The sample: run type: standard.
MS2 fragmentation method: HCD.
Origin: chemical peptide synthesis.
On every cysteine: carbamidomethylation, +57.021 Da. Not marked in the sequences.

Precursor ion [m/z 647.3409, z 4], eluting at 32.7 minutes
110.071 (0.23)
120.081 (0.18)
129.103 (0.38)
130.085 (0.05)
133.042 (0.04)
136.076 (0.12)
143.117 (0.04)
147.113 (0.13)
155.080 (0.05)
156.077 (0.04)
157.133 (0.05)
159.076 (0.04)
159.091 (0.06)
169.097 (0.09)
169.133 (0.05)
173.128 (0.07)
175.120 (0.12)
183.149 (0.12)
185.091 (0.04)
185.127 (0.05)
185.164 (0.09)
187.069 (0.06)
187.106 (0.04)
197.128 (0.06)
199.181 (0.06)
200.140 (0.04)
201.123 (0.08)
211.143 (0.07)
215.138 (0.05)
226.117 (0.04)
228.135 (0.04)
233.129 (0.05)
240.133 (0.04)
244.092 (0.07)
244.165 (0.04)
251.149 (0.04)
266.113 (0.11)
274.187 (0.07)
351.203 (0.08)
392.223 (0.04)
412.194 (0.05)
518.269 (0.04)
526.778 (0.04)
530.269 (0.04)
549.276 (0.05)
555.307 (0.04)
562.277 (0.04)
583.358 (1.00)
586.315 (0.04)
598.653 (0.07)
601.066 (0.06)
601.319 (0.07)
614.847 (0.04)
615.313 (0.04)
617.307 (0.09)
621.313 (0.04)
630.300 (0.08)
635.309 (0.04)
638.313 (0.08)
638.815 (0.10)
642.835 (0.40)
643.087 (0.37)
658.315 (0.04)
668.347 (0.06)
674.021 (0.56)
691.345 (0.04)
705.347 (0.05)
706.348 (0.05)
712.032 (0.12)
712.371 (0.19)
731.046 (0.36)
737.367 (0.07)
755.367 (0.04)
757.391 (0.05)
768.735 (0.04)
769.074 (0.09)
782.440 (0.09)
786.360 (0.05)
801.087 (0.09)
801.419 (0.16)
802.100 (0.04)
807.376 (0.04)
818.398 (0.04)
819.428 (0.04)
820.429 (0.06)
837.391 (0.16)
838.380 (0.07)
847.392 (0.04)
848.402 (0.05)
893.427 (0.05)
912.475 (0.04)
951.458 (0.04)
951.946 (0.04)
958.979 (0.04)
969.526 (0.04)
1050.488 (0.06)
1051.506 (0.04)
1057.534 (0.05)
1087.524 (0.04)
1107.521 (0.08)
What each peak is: 175.120 y1 +R, 801.419 y7, 526.778 y10²⁺ +PGP, 598.653 y16³⁺, 674.021 y18³⁺ +PE, 712.032 y19³⁺ +N, 731.046 y20³⁺ +G, 768.735 y21³⁺ +L, 801.087 y22³⁺ +P, 601.066 y22⁴⁺, 518.269 y10-NH3²⁺, 266.113 b3-NH3, 549.276 b6-H2O, 642.835 prec-H2O⁴⁺, 643.087 prec-NH3⁴⁺, 601.319 y22⁴⁺ iso1, 712.371 y19³⁺ iso1, 769.074 y21³⁺ iso1
Top candidate: QGPLGNPENMVQLRPGPRQASSPR, good
Modified residues: none | Molecular formula: C108H180N38O34S | Theoretical neutral mass: 2585.3245 Da | Error: +3.9 ppm | Matched intensity: 32% | Precursor neutral mass: 2585.334 Da | Order not shown by the fragments: Q1-G2, P7-E8, N9-R14, P15-P17, R18-P23